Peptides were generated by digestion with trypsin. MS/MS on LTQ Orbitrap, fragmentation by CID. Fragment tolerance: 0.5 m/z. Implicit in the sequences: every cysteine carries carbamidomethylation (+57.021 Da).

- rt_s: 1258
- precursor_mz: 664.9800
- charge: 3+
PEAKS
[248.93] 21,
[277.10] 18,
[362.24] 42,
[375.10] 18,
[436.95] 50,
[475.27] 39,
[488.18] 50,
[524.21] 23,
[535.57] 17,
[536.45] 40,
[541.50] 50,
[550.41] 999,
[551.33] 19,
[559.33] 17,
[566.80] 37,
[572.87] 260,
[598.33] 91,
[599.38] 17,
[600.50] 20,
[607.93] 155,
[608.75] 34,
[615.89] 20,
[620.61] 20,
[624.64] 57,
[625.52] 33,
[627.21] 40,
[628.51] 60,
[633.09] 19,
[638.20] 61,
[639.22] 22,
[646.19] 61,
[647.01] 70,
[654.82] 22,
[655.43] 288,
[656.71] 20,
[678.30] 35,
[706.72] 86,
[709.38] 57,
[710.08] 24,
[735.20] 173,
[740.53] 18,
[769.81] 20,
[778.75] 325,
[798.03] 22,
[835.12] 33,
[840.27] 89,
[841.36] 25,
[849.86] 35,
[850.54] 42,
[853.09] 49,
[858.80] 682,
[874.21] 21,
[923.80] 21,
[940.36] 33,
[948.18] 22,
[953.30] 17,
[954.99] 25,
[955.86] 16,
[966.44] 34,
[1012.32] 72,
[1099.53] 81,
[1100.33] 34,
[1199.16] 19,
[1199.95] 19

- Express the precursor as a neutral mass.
  1991.918 Da, the result of (m/z minus 1.00728) times 3.

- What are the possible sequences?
  LYCSGGCPANSLHATGSLK (0.99)

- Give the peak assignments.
  524.21 is b4, 598.33 is y12++, 638.20 is b6, 639.22 is b6 M+1, 678.30 is y13++, 706.72 is y14++, 709.38 is b13++, 735.20 is y15++, 778.75 is y16++, 858.80 is y17++, 940.36 is y18++, 966.44 is b9

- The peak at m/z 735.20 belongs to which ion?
  m/z 735.20 = y15++; the last 15 residues (GGCPANSLHATGSLK), charge 2+.

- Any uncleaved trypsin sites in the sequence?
  None.

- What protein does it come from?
  Radical SAM core domain-containing protein (C8U37_1309, A0A2T5I8U1), residues 421 to 439.